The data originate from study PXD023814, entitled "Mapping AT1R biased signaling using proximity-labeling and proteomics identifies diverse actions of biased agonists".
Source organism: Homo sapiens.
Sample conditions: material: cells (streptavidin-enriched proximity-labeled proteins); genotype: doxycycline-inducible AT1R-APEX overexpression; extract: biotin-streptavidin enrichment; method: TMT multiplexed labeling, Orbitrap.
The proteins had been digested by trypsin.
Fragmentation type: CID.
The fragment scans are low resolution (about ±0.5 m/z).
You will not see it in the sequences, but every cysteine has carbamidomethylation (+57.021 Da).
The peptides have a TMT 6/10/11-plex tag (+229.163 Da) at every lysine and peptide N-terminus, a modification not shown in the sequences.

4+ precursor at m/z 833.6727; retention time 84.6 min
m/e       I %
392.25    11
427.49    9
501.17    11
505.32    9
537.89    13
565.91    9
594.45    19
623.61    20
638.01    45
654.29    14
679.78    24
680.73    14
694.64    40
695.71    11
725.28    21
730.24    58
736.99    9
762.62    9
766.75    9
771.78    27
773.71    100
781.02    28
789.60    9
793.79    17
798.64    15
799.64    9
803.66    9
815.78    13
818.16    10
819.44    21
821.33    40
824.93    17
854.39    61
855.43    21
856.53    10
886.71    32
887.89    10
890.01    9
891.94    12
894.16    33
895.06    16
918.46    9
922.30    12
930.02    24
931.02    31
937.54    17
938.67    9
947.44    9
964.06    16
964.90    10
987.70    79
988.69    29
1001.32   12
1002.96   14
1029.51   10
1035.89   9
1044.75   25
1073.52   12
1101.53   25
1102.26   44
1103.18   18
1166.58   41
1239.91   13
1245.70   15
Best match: GFGYAEFEDLDSLLSALSLNEESLGNRR
Match probability: 99%
Modifications: only the fixed ones
Monoisotopic mass: 3330.6571 Da
Cleavages seen: 15 of 27
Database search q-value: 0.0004
Species: Homo sapiens
Stretches of unproven order: G1-Y4, N20-R28
Marked peaks:
mz,ion
537.89,y9²⁺
594.45,y10²⁺
638.01,y11²⁺
694.64,y12²⁺
730.24,y13²⁺
773.71,y14²⁺
886.71,y16²⁺
930.02,y17²⁺
987.70,y18²⁺
1101.53,y20²⁺
1166.58,y21²⁺
1239.91,y22²⁺
654.29,b4
725.28,b5
854.39,b6
1245.70,b9
894.16,b14²⁺
937.54,b15²⁺
1029.51,b17²⁺
855.43,b6 isotope